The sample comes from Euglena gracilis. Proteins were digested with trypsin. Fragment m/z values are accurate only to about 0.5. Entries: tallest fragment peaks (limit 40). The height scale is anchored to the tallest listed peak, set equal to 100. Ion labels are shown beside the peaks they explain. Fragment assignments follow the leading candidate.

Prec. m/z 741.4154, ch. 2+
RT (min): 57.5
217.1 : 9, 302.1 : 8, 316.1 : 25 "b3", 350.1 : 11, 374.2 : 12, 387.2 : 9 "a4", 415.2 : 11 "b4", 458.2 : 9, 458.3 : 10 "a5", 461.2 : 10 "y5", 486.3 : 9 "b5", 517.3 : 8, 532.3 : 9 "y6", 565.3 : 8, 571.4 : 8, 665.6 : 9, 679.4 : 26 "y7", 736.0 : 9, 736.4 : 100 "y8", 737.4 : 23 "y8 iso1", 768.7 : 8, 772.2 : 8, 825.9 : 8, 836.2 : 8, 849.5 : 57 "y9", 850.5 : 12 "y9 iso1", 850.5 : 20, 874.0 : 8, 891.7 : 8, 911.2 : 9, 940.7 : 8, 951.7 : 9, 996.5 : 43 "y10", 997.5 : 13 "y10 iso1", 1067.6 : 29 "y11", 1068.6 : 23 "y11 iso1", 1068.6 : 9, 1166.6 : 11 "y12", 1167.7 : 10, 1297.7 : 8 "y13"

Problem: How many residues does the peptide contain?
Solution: 15 amino acid residues.

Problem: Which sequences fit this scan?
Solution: LAMVAFLGFATAAAK
Probability correct: 99%

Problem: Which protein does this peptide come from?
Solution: Chloroplast light-harvesting protein CP29 Lhcb4 (A4QPH7), residues 231 to 245.

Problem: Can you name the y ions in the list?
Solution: y5, y6, y7, y8, y9, y10, y11, y12 and y13.